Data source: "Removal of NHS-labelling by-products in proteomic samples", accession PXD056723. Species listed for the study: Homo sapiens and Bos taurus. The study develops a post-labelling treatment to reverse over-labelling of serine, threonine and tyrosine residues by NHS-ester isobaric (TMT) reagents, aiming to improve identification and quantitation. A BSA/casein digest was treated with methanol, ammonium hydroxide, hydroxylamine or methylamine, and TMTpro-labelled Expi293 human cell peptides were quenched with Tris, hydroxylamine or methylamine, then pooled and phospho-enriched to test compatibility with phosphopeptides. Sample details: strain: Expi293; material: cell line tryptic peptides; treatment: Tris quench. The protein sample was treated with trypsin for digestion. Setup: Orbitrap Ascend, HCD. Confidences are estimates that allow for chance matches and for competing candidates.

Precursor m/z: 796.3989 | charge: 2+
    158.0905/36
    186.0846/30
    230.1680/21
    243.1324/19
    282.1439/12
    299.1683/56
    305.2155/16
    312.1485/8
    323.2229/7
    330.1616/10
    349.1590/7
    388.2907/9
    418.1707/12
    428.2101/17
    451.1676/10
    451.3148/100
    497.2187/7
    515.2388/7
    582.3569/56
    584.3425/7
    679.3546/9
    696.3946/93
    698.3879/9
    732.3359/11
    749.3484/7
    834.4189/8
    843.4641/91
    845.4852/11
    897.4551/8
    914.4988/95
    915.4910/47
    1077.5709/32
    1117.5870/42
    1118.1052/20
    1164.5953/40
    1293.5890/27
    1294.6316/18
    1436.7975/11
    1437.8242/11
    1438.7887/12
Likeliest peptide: NALESYAFNMK(+304.21)
ID confidence: near certain, 99%
PTMs: a TMTpro tag on K11 | Formula: C65[13C]7H111N15[15N]2O21S | Calculated monoisotopic mass: 1590.8037 Da | Intensity explained: 67% | Bond coverage: 9 of 10 | Order not fixed by the main ion series: N1-A2
Peak assignments:
    158.0905/36 = a2
    186.0846/30 = b2
    230.1680/21 = ?
    243.1324/19 = internal LE
    282.1439/12 = b3-17
    299.1683/56 = b3
    305.2155/16 = ?
    312.1485/8 = ?
    323.2229/7 = ?
    330.1616/10 = internal LES
    349.1590/7 = ?
    388.2907/9 = ?
    418.1707/12 = ?
    428.2101/17 = b4
    451.1676/10 = ?
    451.3148/100 = y1
    497.2187/7 = ?
    515.2388/7 = b5
    582.3569/56 = y2
    584.3425/7 = ?
    679.3546/9 = ?
    696.3946/93 = y3
    698.3879/9 = ?
    732.3359/11 = ?
    749.3484/7 = b7
    834.4189/8 = ?
    843.4641/91 = y4
    845.4852/11 = ?
    897.4551/8 = ?
    914.4988/95 = y5
    915.4910/47 = ?
    1077.5709/32 = y6
    1117.5870/42 = ?
    1118.1052/20 = ?
    1164.5953/40 = y7
    1293.5890/27 = ?
    1294.6316/18 = ?
    1436.7975/11 = ?
    1437.8242/11 = ?
    1438.7887/12 = ?